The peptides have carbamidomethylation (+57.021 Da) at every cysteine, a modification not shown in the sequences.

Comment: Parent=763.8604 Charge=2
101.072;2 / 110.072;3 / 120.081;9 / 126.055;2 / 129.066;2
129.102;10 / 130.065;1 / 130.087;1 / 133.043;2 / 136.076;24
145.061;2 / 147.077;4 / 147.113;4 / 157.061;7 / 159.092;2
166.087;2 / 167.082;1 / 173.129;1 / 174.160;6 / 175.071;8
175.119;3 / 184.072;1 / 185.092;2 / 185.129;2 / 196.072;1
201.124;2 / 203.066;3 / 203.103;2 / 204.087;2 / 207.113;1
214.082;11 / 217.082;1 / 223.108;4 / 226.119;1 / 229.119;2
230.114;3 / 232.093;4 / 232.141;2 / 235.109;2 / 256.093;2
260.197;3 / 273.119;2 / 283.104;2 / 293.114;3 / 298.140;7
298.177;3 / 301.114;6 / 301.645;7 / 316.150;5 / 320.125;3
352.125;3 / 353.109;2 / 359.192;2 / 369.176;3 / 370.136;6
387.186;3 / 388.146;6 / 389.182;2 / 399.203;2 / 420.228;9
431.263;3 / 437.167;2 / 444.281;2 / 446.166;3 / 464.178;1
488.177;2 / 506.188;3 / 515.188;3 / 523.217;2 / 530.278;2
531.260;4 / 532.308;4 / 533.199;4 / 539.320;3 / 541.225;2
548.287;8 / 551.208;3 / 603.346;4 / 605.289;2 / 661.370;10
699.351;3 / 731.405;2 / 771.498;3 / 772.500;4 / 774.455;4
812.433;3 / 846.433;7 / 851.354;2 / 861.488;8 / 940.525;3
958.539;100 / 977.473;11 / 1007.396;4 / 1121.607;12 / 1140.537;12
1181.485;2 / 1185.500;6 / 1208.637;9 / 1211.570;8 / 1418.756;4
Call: N(deam)SIAYMDQATGNLK - 98%
Modified residues: deamidation on N1
Calculated monoisotopic mass: 1525.7083 Da
Error: -1.3 ppm
Share of listed intensity explained: 26%
Bonds covered: 11 of 13
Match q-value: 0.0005
From protein: Collagen alpha-1(II) chain (col1a1.L, A0A1L8ESC0)
Taxon: Xenopus laevis
Measured neutral mass: 1525.706 Da
Peaks accounted for: y1 147.113, y2 260.197, y4 431.263, y5 532.308, y6 603.346, y7 731.405, y8 846.433, y9 977.473, y10 1140.537, y11 1211.570, b2 203.066, b3 316.150, b4 387.186, y1-H2O 129.102, y1-NH3 130.087, b3-H2O 298.140, b4-H2O 369.176, a2 175.071, a4 359.192, int(ATG) 230.114, int(TGN) 273.119, imm(Q) 101.072, imm(Y) 136.076

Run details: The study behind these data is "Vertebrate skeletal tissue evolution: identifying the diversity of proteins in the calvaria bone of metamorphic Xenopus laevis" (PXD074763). The biological material was derived from Xenopus laevis. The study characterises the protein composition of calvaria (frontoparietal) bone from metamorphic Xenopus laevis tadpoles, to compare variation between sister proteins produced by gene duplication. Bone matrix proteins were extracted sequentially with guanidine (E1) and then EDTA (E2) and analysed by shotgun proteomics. Sample details: material: calvaria bone (frontoparietal); time: stage NF60 (metamorphic tadpole). Digestion enzyme: trypsin. Measured on Q Exactive HF-X. Peaks come from MaxQuant's processed lists, in which most multiply charged fragments are given as 1+.